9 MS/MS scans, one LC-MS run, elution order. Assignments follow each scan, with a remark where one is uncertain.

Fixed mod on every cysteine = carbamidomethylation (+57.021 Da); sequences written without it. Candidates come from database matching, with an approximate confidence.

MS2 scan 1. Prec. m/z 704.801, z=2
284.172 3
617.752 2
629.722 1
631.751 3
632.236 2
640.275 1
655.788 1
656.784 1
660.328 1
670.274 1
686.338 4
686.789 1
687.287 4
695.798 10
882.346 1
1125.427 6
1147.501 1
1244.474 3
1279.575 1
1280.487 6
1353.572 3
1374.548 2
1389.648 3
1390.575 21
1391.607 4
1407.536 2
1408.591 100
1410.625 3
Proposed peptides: {"ENSNYDRMDHK": "90%"}
Peak assignments: 284.172 [y2], 631.751 [b10(2+)], 640.275 [y10(2+)], 686.338 [y5], 695.798 [prec-18(2+)], 1125.427 [b9], 1147.501 [y9-18], 1244.474 [b10-18], 1408.591 [prec]

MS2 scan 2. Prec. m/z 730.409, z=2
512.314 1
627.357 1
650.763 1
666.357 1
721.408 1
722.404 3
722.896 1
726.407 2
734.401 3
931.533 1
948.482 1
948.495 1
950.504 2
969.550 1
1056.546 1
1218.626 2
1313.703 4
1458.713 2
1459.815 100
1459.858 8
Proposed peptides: {"KLGNVDVVGSSKEK": "90%"}
Peak assignments: 512.314 [b5], 666.357 [y13(2+)], 721.408 [prec-18(2+)], 726.407 [b7], 734.401 [y7], 948.495 [y9], 1056.546 [b11], 1218.626 [y12], 1313.703 [b13]

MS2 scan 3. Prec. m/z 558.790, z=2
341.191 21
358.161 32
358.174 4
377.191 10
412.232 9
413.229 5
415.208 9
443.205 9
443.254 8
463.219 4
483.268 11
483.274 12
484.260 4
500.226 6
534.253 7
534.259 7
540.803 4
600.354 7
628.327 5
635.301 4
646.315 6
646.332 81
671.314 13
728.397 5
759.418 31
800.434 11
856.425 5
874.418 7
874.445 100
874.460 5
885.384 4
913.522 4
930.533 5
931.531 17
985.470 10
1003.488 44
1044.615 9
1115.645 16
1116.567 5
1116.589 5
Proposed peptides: {"LEDIYAAHGK": "99%"}
Peak assignments: 341.191 [y3], 358.161 [b3], 412.232 [y4], 443.205 [YAAH internal], 463.219 [DIYA internal], 483.268 [y5], 646.332 [y6], 759.418 [y7], 856.425 [y8-18], 874.445 [y8], 985.470 [y9-18], 1003.488 [y9], 1116.567 [prec]

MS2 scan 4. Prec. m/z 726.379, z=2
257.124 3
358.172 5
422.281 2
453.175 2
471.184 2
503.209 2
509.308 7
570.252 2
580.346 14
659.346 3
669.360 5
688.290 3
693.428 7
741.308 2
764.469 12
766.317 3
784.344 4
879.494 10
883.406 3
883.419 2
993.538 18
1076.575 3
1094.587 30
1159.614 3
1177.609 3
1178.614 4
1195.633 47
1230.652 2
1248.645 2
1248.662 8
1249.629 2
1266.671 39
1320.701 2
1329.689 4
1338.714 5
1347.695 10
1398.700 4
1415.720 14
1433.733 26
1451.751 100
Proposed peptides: {"NAATTNDAIASFKK": "99%"}
Peak assignments: 257.124 [b3], 358.172 [b4], 422.281 [y3], 509.308 [y4], 580.346 [y5], 669.360 [y13(2+)], 688.290 [b7], 693.428 [y6], 764.469 [y7], 879.494 [y8], 993.538 [y9], 1076.575 [y10-18], 1094.587 [y10], 1178.614 [y11-17], 1195.633 [y11], 1248.662 [y12-18], 1266.671 [y12], 1451.751 [prec]

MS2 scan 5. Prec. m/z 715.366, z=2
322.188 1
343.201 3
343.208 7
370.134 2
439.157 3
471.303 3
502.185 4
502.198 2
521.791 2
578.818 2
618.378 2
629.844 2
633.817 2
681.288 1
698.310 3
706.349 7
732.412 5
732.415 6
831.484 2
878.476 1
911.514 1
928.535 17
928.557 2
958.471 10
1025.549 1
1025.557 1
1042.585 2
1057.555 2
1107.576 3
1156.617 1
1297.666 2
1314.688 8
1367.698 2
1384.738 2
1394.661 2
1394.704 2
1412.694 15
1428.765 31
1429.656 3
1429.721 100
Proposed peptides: {"DGTNNPVNFKPAR": "99%"}
Peak assignments: 343.208 [y3], 370.134 [b4-18], 471.303 [y4], 502.185 [b5], 521.791 [y9(2+)], 578.818 [y10(2+)], 618.378 [y5], 681.288 [b7-17], 698.310 [b7], 706.349 [prec-18(2+)], 732.415 [y6], 831.484 [y7], 911.514 [y8-17], 928.535 [y8], 1025.549 [y9-17], 1042.585 [y9], 1156.617 [y10], 1297.666 [y12-17], 1314.688 [y12], 1429.721 [prec]

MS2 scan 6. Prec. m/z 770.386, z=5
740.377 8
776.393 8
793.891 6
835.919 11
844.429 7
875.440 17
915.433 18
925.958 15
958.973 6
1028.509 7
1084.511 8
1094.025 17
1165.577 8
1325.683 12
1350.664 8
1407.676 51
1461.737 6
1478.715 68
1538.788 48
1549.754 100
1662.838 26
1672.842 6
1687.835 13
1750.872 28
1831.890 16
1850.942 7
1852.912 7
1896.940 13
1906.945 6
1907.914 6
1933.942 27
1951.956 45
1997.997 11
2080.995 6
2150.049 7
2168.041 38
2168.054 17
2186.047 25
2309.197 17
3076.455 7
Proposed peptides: {"YDKIENGVNTRPQATYTFSLAAGNAHIGNYKYDR": "90%"}
Peak assignments: 835.919 [b15-17(2+)], 844.429 [b15(2+)], 875.440 [y16(2+)], 915.433 [y7], 925.958 [b16(2+)], 1028.509 [y8], 1165.577 [y9], 1350.664 [y11], 1407.676 [y12], 1478.715 [y13], 1549.754 [y14], 1662.838 [y15], 1687.835 [b15], 1896.940 [y17], 1933.942 [b17-18], 1951.956 [b17], 1997.997 [y18], 2080.995 [b18-18], 2168.041 [b19-18], 2186.047 [b19]

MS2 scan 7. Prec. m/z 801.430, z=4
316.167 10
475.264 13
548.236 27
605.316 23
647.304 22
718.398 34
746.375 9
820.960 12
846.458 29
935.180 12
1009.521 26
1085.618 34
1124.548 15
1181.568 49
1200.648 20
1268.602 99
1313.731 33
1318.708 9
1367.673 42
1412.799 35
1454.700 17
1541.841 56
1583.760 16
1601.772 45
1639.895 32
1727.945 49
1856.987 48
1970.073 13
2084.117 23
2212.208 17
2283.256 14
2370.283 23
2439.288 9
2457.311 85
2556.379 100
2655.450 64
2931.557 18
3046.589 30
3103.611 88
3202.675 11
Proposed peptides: {"VGDEFVVSSAKNIESVEVIDGSGRVVNQIR": "99%"}
Peak assignments: 548.236 [b5], 647.304 [b6], 746.375 [b7], 820.960 [y15(2+)], 1085.618 [y10], 1200.648 [y11], 1313.731 [y12], 1412.799 [y13], 1541.841 [y14], 1727.945 [y16], 1856.987 [y17], 1970.073 [y18], 2084.117 [y19], 2212.208 [y20], 2283.256 [y21], 2370.283 [y22], 2439.288 [y23-18], 2457.311 [y23], 2556.379 [y24], 2655.450 [y25], 2931.557 [y27], 3046.589 [y28], 3103.611 [y29], 3202.675 [prec]

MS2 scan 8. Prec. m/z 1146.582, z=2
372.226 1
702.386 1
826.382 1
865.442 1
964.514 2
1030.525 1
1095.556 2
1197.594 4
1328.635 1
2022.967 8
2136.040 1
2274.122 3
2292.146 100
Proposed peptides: {"VGLPTSFYVMPELYYTHFK": "90%"}
Peak assignments: 702.386 [b7], 865.442 [b8], 964.514 [b9], 1095.556 [b10], 1197.594 [y9], 1328.635 [y10], 2022.967 [y16], 2136.040 [y17], 2292.146 [prec]

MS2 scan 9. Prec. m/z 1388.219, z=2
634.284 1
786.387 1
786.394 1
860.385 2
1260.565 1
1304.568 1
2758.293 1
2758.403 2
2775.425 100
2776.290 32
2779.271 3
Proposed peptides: {"IGMGTSSPEPSAILDLTSTNLGFLTPR": "60%"}
Peak assignments: 634.284 [b7], 860.385 [b9], 2775.425 [prec]

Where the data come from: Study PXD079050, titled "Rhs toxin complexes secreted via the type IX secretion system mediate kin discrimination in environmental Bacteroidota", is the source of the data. Derived from Chryseobacterium nematophagum. Experimental condition: material: culture supernatant (secreted proteins); genotype: wild type; time: overnight culture; extract: TCA precipitation. The enzyme used for digestion was trypsin. Tandem mass spectra were obtained on timsTOF HT.